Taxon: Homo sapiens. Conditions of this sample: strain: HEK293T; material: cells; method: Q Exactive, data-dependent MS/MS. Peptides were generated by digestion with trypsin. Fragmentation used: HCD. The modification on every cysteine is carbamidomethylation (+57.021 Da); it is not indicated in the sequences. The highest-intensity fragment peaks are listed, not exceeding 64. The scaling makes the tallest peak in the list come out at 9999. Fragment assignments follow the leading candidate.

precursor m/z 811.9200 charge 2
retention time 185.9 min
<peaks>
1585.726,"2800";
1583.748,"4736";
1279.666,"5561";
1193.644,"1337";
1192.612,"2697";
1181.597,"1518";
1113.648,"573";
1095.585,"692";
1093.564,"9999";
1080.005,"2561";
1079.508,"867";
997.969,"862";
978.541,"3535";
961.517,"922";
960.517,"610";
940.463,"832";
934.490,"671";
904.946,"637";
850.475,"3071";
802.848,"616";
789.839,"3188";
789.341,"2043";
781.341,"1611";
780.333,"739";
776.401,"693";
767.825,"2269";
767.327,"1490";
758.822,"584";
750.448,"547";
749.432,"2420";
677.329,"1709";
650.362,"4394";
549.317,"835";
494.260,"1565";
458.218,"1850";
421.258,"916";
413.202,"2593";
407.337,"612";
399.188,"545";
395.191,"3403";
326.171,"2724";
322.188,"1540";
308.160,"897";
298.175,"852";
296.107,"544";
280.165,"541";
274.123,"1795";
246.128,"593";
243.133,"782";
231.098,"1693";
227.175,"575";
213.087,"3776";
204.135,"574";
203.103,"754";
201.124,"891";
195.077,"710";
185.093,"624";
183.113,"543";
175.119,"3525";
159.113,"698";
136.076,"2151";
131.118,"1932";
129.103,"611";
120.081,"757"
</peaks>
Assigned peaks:
120.081  immonium F
175.119  y1
183.113  IS-H2O internal
201.124  IS internal
203.103  a2
213.087  b2-H2O
231.098  b2
322.188  y2
326.171  b3-H2O
413.202  b4-H2O
421.258  y3
549.317  y4
650.362  y5
749.432  y6
850.475  y7
960.517  y8-H2O
961.517  y8-NH3
978.541  y8
1093.564  y9
1279.666  y11
Candidate: ETISVDQTVTQVFR [firm]
Modified residues: none
Monoisotopic mass: 1621.8312 Da
Precursor error: -3.5 ppm
Explained intensity: 47%
Backbone bonds with an ion: 11 of 13
Protein match: GATOR1 complex protein DEPDC5 (DEPDC5, O75140)
Protein's organism: Homo sapiens